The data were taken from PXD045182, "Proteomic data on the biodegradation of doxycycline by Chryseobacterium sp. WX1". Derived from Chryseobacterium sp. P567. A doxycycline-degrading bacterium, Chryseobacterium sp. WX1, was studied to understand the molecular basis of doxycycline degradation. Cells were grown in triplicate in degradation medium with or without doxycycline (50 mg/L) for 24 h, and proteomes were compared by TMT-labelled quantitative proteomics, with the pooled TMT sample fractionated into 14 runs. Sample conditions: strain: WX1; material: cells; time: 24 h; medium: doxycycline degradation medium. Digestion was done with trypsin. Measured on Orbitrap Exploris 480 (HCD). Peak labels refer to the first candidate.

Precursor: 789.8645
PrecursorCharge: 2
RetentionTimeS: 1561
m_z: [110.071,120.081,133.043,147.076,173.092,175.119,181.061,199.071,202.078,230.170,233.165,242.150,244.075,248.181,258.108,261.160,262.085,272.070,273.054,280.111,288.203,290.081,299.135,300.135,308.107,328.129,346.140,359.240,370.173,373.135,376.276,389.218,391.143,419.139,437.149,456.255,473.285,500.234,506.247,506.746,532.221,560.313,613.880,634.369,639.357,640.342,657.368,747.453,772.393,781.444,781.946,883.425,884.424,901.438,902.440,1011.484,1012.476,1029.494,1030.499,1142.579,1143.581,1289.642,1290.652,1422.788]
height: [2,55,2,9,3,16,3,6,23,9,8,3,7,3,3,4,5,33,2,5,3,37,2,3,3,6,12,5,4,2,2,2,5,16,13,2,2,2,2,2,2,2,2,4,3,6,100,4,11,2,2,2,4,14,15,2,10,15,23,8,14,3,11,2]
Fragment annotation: 175.119 [y1], 288.203 [y2], 359.240 [y3], 473.285 [y4], 560.313 [y5], 657.368 [y6], 772.393 [y7], 901.438 [y8], 1029.494 [y9], 1142.579 [y10], 1289.642 [y11], 290.081 [b2], 437.149 [b3], 456.255 [y4-NH3], 639.357 [y6-H2O], 640.342 [y6-NH3], 883.425 [y8-H2O], 1011.484 [y9-H2O], 1012.476 [y9-NH3], 506.247 [y9-H2O++], 272.070 [b2-H2O], 419.139 [b3-H2O], 532.221 [b4-H2O], 262.085 [a2], 233.165 [int. FL-CO], 242.150 [int. LQ], 258.108 [int. QE], 261.160 [int. FL], 280.111 [int. C[Carbamidomethyl]F-CO], 299.135 [int. PSN], 308.107 [int. C[Carbamidomethyl]F], 370.173 [int. PSNA], 373.135 [int. QED], 389.218 [int. FLQ], 120.081 [immonium F], 133.043 [immonium C(cam)], 506.746 [y9-H2O++ isotope], 902.440 [y8 isotope]
Putative IDs: {"EC[Carbamidomethyl]FLQEDPSNAIR": "99%"}
Calculated mass: 1577.7144 Da
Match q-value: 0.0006
Measured neutral mass: 1577.714 Da
Order taken from the database: E1-C2